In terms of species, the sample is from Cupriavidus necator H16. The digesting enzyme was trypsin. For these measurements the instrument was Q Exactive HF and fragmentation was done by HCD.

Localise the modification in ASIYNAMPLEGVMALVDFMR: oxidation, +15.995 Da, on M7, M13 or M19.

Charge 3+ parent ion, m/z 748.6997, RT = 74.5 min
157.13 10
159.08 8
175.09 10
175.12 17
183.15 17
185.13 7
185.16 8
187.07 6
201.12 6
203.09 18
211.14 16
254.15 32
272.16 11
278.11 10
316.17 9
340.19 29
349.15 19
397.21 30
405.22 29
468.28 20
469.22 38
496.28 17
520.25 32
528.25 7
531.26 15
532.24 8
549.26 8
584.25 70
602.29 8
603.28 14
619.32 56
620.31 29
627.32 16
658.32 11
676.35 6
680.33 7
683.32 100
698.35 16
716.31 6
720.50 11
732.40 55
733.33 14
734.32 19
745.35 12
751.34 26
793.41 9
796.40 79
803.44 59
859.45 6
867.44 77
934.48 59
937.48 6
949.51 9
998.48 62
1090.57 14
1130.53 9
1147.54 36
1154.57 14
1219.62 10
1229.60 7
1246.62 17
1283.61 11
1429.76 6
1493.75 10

So it is M19: ASIYNAMPLEGVMALVDFM[Oxidation]R. A modification at M19 accounts for y(5) at 683.32, y(6) at 796.40 and y(7) at 867.44, whereas one at M13 does not. Modification at M19 explains y(5) at 683.32, y(6) at 796.40 and y(7) at 867.44; modification at M7 does not.

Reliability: very high
Fragment matches:
y(1): 175.12
y(3): 469.22
y(4): 584.25
y(5): 683.32
y(6): 796.40
y(7): 867.44
y(8): 998.48
y(10): 1154.57
y(11): 1283.61
y(13): 1493.75
y(17)+++: 658.32
b(2): 159.08
b(3): 272.16
b(5): 549.26
b(7): 751.34
b(11): 1147.54
b(12): 1246.62
y(3)-CH4SO: 405.22
y(4)-CH4SO: 520.25
y(5)-CH4SO: 619.32
y(6)-CH4SO: 732.40
y(7)-CH4SO: 803.44
y(8)-CH4SO: 934.48
y(10)-CH4SO: 1090.57
y(11)-CH4SO: 1219.62
y(13)-CH4SO: 1429.76
b(3)-H2O: 254.15
b(5)-H2O: 531.26
b(5)-NH3: 532.24
b(6)-H2O: 602.29
b(6)-NH3: 603.28
b(7)-H2O: 733.33
b(7)-NH3: 734.32
b(12)-NH3: 1229.60
internal-AL-CO: 157.13
internal-AM-CO: 175.09
internal-PL-CO: 183.15
internal-AL: 185.13
internal-EG: 187.07
internal-SI: 201.12
internal-AM: 203.09
internal-PL: 211.14
internal-YN: 278.11
internal-MAL: 316.17
internal-PLE: 340.19
internal-YNA: 349.15
internal-PLEG: 397.21
internal-PLEGV: 496.28
internal-PLEGVM: 627.32